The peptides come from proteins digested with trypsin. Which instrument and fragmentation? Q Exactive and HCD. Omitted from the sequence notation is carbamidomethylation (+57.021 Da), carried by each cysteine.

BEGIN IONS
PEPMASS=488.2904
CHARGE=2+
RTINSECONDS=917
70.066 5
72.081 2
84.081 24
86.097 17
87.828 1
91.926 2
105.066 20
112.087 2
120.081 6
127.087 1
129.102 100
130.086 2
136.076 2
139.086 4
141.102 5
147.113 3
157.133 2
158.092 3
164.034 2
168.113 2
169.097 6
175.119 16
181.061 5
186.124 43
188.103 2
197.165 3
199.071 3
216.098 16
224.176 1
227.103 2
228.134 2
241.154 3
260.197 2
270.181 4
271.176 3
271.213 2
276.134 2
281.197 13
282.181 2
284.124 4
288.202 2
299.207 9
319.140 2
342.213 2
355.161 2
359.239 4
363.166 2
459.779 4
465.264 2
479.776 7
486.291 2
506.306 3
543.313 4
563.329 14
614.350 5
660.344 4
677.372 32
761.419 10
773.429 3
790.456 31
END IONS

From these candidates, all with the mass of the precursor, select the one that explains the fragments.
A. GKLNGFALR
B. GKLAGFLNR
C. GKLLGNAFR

The answer is GKLNGFALR, option A.

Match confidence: high
Matched peaks:
K-NH3 immonium	84.081
L/I immonium	86.097
R-NH3 immonium	112.087
F immonium	120.081
y1-NH3	158.092
b2-H2O	168.113
b2-NH3	169.097
y1	175.119
b2	186.124
internal LN	228.134
y2-NH3	271.176
a3	271.213
internal GFA	276.134
b3-H2O	281.197
b3-NH3	282.181
y2	288.202
b3	299.207
internal NGF	319.140
y3-NH3	342.213
y3	359.239
y8++	459.779
p-NH3++	479.776
y4	506.306
y5	563.329
y6-NH3	660.344
y6	677.372
y7-NH3	773.429
y7	790.456
Another precursor seems to contribute: SQFAGPEIK [z=2] - y1 147.113, b2 216.098, y2 260.197, b3 363.166, y4 486.291, y5 543.313, y6 614.350, y7 761.419